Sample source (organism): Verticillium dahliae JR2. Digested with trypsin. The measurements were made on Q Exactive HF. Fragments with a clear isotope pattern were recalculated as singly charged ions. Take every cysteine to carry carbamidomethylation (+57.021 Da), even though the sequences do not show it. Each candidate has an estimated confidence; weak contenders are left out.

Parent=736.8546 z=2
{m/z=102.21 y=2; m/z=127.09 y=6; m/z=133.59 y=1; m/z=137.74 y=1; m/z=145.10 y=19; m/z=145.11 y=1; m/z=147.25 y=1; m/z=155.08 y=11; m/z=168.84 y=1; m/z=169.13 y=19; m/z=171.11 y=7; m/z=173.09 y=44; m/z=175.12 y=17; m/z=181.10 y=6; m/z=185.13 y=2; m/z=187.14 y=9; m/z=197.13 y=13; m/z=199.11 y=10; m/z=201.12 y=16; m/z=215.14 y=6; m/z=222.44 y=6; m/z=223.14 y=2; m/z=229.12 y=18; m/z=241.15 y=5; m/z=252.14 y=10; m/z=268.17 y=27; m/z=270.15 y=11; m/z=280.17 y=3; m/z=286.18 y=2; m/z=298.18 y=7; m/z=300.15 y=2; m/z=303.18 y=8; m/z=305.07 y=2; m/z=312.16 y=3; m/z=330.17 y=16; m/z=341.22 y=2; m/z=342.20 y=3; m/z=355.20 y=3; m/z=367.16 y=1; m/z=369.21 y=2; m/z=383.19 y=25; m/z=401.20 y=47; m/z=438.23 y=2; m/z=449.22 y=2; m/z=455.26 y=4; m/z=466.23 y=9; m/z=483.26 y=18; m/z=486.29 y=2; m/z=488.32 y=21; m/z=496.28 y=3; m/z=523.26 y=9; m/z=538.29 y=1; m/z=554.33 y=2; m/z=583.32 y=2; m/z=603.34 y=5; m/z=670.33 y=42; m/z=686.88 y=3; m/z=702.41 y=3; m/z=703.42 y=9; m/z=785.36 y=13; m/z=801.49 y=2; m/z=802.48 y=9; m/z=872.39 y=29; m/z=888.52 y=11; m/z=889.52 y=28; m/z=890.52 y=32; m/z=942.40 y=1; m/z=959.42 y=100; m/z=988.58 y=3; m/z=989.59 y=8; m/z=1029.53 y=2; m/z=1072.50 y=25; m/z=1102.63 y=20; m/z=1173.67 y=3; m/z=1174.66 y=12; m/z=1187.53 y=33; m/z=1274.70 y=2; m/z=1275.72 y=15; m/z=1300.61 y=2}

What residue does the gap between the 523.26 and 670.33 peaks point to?
With a residue mass of 147.07, phenylalanine (F) matches the gap of 147.07.

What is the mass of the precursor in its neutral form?
1471.695 Da, found by subtracting 1.00728 from the m/z and multiplying the difference by 2.

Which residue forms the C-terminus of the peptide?
R, that is, arginine.

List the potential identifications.
ATLDISSDFGYGAR
Probability correct: 99%

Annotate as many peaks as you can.
a2 at 145.10; b2-H2O at 155.08; b2 at 173.09; y1 at 175.12; internal TL-CO at 187.14; internal TL-H2O at 197.13; internal IS at 201.12; internal TL at 215.14; internal LD at 229.12; b3-H2O at 268.17; b3 at 286.18; y3 at 303.18; internal TLD-H2O at 312.16; internal TLD at 330.17; internal LDI at 342.20; b4 at 401.20; y4-NH3 at 449.22; b5-H2O at 496.28; y5 at 523.26; y6 at 670.33; y7 at 785.36; y8 at 872.39; y9-NH3 at 942.40; y9 at 959.42; y10 at 1072.50; y11 at 1187.53; y12 at 1300.61